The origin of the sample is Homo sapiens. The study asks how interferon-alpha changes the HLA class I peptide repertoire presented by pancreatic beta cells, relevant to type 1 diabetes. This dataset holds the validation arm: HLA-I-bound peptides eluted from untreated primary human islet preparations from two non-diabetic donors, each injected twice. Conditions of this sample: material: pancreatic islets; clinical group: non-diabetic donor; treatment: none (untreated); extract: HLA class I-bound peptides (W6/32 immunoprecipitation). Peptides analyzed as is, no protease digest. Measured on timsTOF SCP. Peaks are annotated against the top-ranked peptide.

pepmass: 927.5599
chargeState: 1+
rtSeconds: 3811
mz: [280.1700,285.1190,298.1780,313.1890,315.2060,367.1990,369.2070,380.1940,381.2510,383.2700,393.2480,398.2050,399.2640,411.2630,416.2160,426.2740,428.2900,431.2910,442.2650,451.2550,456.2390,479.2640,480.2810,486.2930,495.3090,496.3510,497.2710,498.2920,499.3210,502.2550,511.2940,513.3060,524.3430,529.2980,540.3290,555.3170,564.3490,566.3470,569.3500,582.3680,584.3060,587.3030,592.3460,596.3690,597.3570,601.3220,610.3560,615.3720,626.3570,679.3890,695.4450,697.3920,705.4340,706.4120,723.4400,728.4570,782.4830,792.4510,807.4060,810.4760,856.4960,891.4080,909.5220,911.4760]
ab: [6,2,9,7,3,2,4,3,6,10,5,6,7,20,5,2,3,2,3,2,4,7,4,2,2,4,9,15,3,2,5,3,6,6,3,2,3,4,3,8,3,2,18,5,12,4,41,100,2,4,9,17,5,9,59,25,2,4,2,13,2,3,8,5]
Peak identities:
y4+: 431.2910
y6+ +PS: 615.3720
y7+ +L: 728.4570
b3+ +AQL: 313.1890
b5+ +PS: 497.2710
b6+ +L: 610.3560
b7+ +L: 723.4400
b8+ +S: 810.4760
y6-H2O+: 597.3570
b5-H2O+: 479.2640
b6-H2O+: 592.3460
b7-H2O+: 705.4340
b7-NH3+: 706.4120
b8-H2O+: 792.4510
a6+: 582.3680
a7+: 695.4450
a8+: 782.4830
int. LPS-H2O: 280.1700
int. LPS: 298.1780
int. LPSL: 411.2630
int. PSLLS: 498.2920
Rank 1: AQLPSLLSV, 99%
Molecular formula: C42H74N10O13
Calculated monoisotopic mass: 926.5437 Da
Mass error: +9.6 ppm
Explained intensity: 68%
Cleavages seen: 6 of 8
From protein: Glutamine and serine-rich protein 1 (QSER1, Q2KHR3)
Location: 330-338
Observed mass: 926.553 Da